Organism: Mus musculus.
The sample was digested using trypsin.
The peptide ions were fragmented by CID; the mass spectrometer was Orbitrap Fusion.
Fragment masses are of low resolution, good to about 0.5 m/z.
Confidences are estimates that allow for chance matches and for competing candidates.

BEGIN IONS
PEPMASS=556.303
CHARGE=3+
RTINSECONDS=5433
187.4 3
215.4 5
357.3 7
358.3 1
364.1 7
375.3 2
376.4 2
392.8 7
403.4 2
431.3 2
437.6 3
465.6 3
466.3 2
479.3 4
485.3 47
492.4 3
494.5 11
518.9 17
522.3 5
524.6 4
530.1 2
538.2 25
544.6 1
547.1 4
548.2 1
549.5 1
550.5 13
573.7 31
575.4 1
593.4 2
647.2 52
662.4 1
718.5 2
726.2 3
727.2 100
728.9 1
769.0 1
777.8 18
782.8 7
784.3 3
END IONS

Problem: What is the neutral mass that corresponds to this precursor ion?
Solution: The value is 1665.887 Da, the product of (m/z − 1.00728) and 3.

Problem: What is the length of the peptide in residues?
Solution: It has 13 residues.

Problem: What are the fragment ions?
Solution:
ion	m/z
y7²⁺	494.5
y8²⁺ +S	538.2
y9²⁺ +A	573.7
y10²⁺ +F	647.2
y11²⁺ +C[Carbamidomethyl]	727.2
y11³⁺	485.3
y12²⁺ +T	777.8
y12³⁺	518.9
b2 +IT	215.4
b3 +C[Carbamidomethyl]	375.3
b4 +F	522.3
b3-H2O	357.3
precursor-H2O³⁺	550.5
b3-H2O 13C	358.3

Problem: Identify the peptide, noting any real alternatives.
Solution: ITC[Carbamidomethyl]FASGGFPK[TMT6plex]PR
Assignment confidence: almost certain

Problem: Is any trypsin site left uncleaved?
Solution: Zero missed sites.